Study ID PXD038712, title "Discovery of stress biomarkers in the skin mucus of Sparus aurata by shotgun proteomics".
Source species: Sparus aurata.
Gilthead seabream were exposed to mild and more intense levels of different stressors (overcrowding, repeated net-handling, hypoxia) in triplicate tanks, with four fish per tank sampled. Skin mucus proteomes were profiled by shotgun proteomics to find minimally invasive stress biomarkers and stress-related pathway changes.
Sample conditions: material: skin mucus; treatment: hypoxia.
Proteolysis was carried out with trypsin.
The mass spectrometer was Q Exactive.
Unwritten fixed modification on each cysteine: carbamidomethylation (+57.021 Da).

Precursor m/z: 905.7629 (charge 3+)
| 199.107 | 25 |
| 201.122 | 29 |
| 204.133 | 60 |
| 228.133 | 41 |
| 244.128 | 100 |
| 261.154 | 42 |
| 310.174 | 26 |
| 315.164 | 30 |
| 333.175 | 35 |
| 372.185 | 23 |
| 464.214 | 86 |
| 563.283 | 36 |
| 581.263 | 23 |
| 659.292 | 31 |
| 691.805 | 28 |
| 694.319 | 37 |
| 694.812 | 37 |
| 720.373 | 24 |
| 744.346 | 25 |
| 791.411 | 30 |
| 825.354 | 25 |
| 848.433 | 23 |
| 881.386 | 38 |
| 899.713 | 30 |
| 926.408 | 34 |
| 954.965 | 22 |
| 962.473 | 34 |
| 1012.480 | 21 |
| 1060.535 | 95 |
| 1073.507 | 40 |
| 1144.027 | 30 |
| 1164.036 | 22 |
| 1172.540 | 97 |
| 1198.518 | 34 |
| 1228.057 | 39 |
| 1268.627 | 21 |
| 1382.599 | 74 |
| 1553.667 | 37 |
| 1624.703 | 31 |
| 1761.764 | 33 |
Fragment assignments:
mz,ion
204.133,y2+
228.133,int(VQ)
244.128,b3+
315.164,y3-H2O+
333.175,y3+
372.185,b4+
464.214,y4+
563.283,y5+
691.805,y13++
694.319,y6+
825.354,y7+
881.386,y17++
926.408,y8+
1144.027,y23++
1172.540,y24++
1198.518,y11+
1228.057,y25-NH3++
1382.599,y13+
1553.667,y15+
1624.703,y16+
1761.764,y17+
Plausible peptides:
#1 SGVQGGGANLIHAGNPSGSQTMMVMEGK | near certain, 99%
Calculated mass: 2714.2575 Da; Mass error: +3.5 ppm; Bond coverage: 15 of 27; Observed mass: 2714.267 Da; Order taken from the database: S1-V3, G6-I11, G14-N15, P16-S17, G18-Q20, G27-K28